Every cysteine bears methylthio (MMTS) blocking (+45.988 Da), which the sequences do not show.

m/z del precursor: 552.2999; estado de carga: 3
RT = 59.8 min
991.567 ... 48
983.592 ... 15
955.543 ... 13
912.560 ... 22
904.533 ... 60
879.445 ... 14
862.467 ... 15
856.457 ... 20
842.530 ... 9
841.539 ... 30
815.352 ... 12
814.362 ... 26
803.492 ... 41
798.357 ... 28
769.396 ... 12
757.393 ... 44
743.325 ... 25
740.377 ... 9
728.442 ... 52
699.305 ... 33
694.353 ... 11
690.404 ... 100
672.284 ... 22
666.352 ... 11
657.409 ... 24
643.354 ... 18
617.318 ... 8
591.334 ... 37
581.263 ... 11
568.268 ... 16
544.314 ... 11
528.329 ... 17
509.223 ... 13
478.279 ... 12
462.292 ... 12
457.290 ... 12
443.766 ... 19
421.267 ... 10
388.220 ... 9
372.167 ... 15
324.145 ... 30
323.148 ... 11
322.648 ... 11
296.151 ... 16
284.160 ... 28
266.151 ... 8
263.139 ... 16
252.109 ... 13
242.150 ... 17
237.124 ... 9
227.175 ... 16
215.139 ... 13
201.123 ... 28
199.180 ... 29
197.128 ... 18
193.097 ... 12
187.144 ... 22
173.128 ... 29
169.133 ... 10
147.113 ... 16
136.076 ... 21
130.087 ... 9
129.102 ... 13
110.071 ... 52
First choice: HNAWYAALALRPGSK [0.99]
Explained intensity: 30%; Bond coverage: 11 of 14; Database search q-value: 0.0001; Protein's organism: Rattus norvegicus
Annotated peaks: 110.071 -> immonium H, 129.102 -> y1-H2O, 130.087 -> y1-NH3, 136.076 -> immonium Y, 147.113 -> y1, 252.109 -> b2, 323.148 -> b3, 372.167 -> b6++, 388.220 -> y4, 421.267 -> y8++, 509.223 -> b4, 544.314 -> y5, 657.409 -> y6, 672.284 -> b5, 728.442 -> y7, 743.325 -> b6, 814.362 -> b7, 841.539 -> y8, 912.560 -> y9, 983.592 -> y10

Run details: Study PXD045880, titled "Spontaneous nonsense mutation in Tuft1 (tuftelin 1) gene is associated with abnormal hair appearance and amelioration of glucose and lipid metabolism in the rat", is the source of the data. Biological source: Rattus norvegicus. Liver powder solubilised in 1% SDS, reduced with TCEP, alkylated with MMTS, SP4 cleanup, Lys-C/trypsin digestion, C18 desalting; 50 cm C18 nanoLC, 120 min gradient, Orbitrap Exploris 480 DDA with FAIMS (-40/-60 V). Conditions of this sample: strain: BXH6 recombinant inbred; material: liver; genotype: Tuft1 nonsense mutant. Digestion was done with trypsin. Instrument = Orbitrap Exploris 480; fragmentation = HCD.